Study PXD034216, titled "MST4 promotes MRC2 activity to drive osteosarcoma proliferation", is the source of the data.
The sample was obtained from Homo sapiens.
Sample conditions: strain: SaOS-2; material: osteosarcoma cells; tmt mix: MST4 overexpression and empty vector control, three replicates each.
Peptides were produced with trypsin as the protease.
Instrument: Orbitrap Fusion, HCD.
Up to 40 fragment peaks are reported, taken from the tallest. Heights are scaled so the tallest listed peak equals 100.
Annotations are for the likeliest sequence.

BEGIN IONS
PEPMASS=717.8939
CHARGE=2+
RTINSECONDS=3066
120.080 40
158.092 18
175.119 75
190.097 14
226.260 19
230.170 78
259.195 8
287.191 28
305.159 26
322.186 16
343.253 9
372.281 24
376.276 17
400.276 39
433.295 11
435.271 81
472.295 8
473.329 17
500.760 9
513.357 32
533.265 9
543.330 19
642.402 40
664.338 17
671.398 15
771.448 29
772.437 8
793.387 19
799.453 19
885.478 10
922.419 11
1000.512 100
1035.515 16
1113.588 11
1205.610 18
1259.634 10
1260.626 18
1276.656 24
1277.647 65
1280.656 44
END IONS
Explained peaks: imm F (120.08) | y1-NH3 (158.09) | y1 (175.12) | intact tag (230.17) | a1 (259.20) | b1 (287.19) | y2-NH3 (305.16) | y2 (322.19) | a2 (372.28) | b2 (400.28) | y3 (435.27) | b3 (513.36) | y4-NH3 (533.27) | b4 (642.40) | y5 (664.34) | b5 (771.45) | y6 (793.39) | b6 (885.48) | y7 (922.42) | b7 (1000.51) | y8 (1035.52) | b8 (1113.59)
Matches:
1. [TMT6plex]-GLLEENDIFR	99%
Chemical formula: C61[13C]4H104N15[15N]O20
Calculated mass: 1433.7717 Da
Precursor neutral mass: 1433.773 Da
Residues whose order the peaks leave open: none